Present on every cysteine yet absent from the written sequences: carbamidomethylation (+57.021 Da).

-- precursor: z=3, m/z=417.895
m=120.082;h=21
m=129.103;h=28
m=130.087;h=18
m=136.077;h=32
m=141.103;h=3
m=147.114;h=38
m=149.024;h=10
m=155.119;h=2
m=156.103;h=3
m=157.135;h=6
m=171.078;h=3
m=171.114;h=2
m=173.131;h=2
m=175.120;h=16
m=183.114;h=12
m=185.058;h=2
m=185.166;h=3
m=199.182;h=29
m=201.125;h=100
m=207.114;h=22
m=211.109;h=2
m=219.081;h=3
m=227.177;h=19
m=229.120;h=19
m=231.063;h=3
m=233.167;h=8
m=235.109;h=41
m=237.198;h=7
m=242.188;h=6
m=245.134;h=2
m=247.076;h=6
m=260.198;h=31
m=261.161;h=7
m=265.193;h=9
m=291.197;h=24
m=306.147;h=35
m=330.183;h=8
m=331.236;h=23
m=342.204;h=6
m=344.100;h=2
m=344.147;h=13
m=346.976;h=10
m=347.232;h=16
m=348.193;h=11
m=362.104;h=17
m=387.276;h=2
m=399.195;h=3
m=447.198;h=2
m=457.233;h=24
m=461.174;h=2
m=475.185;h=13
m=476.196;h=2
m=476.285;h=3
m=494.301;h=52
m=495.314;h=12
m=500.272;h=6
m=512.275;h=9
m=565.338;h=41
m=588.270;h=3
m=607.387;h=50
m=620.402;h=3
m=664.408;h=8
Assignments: 147.114 -> y1 +K; 260.198 -> y2 +L; 331.236 -> y3 +A; 494.301 -> y4 +Y; 565.338 -> y5 +A; 664.408 -> y6 +V; 227.177 -> b2 +LI; 342.204 -> b3 +D; 457.233 -> b4 +D; 588.270 -> b5 +M; 129.103 -> y1-H2O; 130.087 -> y1-NH3; 242.188 -> y2-H2O; 199.182 -> a2; 306.147 -> int AYA; 344.147 -> int IDD; 348.193 -> int YAL; 362.104 -> int DDM; 461.174 -> int DDMV; 136.077 -> Imm-Y
Proposed sequence: LIDDMVAYALK - 0.99
PTMs: none | Chemical formula: C57H94N12O17S | Theoretical neutral mass: 1250.6581 Da | Explained intensity: 48% | Bonds covered: 9 of 10 | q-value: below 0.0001 | Protein: Cytosolic isocitrate dehydrogenase [NADP] (CICDH, Q9SRZ6) | Species: Arabidopsis thaliana | Order not fixed by the main ion series: none

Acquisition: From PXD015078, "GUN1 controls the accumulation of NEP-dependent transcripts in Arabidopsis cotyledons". The analysed material came from Arabidopsis thaliana. Recorded for this sample: strain: Col-0; genotype: wild type; material: seedlings (cotyledons); treatment: lincomycin; time: 6 days after sowing; extract: soluble protein fraction. The proteins underwent trypsin digestion. Acquisition was done on Q Exactive.